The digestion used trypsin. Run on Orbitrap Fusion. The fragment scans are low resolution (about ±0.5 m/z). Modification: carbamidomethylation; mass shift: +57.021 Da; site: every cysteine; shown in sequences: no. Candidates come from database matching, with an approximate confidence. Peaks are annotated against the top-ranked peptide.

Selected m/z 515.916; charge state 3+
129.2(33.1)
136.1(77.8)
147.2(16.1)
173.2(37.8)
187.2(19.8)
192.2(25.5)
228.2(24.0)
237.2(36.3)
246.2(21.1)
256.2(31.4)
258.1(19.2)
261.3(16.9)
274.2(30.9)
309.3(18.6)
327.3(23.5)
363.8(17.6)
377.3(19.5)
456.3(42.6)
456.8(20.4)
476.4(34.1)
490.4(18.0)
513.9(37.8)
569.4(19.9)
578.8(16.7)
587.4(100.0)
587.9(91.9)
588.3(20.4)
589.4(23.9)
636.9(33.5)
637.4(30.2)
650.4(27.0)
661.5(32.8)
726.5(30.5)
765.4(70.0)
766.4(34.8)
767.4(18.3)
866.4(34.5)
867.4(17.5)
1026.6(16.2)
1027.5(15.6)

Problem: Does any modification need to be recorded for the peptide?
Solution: Negative.

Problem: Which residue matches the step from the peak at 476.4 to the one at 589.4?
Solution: Difference 113.0, in line with leucine or isoleucine (L/I) (residue mass 113.1).

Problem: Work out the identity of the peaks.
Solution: 147.2 (y1 +K), 261.3 (y2 +N), 476.4 (y4 +SQ), 589.4 (y5 +L), 726.5 (y6 +H), 363.8 (y6++), 456.3 (y8++ +GQ), 1026.6 (y9 +D), 513.9 (y9++), 587.4 (y10++ +F), 636.9 (y11++ +V), 173.2 (b2 +DG), 274.2 (b3 +T), 187.2 (b4++ +V), 129.2 (y1-H2O), 256.2 (b3-H2O), 246.2 (a3)

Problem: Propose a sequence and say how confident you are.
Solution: DGTVFDGQHLSQNK
P(correct): 0.99

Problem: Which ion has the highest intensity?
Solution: The signal at m/z 587.4 corresponds to y10++, namely the last 10 residues (FDGQHLSQNK), charge 2+.

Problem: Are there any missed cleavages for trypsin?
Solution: The peptide contains none.